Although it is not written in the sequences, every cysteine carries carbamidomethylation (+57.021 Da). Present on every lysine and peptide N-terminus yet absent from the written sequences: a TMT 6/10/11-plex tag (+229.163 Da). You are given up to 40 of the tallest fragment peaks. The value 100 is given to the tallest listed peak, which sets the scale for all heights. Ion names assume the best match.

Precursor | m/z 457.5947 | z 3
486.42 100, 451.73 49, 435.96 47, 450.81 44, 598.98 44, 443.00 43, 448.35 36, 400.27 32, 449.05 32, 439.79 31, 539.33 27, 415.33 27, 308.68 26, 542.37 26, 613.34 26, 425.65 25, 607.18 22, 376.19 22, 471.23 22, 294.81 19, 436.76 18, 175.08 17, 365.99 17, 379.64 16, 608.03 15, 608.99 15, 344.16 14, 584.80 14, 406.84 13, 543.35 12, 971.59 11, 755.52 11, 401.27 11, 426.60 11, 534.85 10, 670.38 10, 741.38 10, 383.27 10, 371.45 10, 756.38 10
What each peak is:
ion	m/z
y1 +R	175.08
y3 +PQ	400.27
y4 +A	471.23
y5 +A	542.37
y6 +A	613.34
y8 +AA	755.52
y9^2 +E	443.00
b3^2 +RTE	308.68
b4^2 +A	344.16
b5^2 +A	379.64
b6^2 +A	415.33
b7^2 +A	450.81
b8 +A	971.59
b8^2	486.42
b9^2 +P	534.85
b10^2 +Q	598.98
y3-17	383.27
b4-17	670.38
b5-17	741.38
prec-18^3	451.73
y3 iso1	401.27
y5 iso1	543.35
Possible peptides:
* RTEAAAAAPQR (confident, 99%)
Elemental formula: C54[13C]4H100N19[15N]O18; Calculated mass: 1369.7629 Da; Error: -0.5 ppm; Matched intensity: 60%; Source protein: BAG family molecular chaperone regulator 3 (BAG3, O95817); Organism: Homo sapiens; Specificity: one end was not made by the enzyme; Stretches of unproven order: R1-T2

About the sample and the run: Sample: Homo sapiens. The sample: fraction: 5. Digestion: trypsin. Instrument: Orbitrap Fusion Lumos (fragmentation by CID). MS2 resolution: low (0.5 m/z tolerance).